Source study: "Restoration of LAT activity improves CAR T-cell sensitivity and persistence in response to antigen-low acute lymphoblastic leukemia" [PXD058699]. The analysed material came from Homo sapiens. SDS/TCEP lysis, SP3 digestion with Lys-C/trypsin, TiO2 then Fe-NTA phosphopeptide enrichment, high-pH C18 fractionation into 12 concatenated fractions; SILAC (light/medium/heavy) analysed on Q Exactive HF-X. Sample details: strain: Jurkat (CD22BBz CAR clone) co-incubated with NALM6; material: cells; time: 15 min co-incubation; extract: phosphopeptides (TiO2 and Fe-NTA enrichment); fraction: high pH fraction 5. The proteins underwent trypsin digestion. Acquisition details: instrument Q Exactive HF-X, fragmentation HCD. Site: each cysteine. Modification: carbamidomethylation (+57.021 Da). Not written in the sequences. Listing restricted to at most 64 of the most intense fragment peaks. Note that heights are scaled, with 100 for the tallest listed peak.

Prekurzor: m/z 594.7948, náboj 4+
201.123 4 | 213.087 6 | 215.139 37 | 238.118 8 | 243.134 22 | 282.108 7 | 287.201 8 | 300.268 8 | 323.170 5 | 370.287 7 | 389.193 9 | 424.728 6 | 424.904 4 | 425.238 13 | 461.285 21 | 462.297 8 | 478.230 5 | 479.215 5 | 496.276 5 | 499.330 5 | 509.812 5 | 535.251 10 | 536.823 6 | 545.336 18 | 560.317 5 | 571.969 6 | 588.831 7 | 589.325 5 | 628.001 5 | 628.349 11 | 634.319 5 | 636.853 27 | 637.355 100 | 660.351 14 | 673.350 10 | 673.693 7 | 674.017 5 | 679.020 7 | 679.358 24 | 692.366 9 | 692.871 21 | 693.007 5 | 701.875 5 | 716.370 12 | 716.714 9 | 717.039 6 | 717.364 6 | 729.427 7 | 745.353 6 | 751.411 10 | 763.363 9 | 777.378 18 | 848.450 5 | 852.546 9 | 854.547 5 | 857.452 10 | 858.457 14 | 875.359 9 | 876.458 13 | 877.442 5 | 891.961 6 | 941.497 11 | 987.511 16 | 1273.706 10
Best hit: LEGPVS(ph)PDVEPGK(+4)EETEESK(+4)K(+4)
Confidence in the match: 99%
Monoisotopic mass: 2375.1535 Da
Error: -1.4 ppm
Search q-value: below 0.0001
Protein: Histone-lysine N-methyltransferase 2D (KMT2D, O14686)
Residues: 1666-1686
Organism: Homo sapiens
Measured neutral mass: 2375.150 Da
Annotated peaks: y11++ at 637.355; a2 at 215.139; b2 at 243.134; y12-H2O++ at 692.871; b8-H3PO4 at 777.378; y8 at 987.511; y7 at 858.457; y11+++ at 425.238; b9-H3PO4 at 876.458; y11-H2O++ at 628.349; y17-H3PO4++ at 941.497; y11 at 1273.706; y15++ at 857.452; y13++ at 751.411; b8 at 875.359; internal-PGK(+4) at 287.201; y6 at 729.427; y3 at 370.287; y10++ at 588.831; y15+++ at 571.969; internal-PD at 213.087; y16-H3PO4++ at 891.961; b5 at 496.276; y4 at 499.330; y12++ at 701.875; y9++ at 560.317; y18+++ at 693.007; y15-H2O++ at 848.450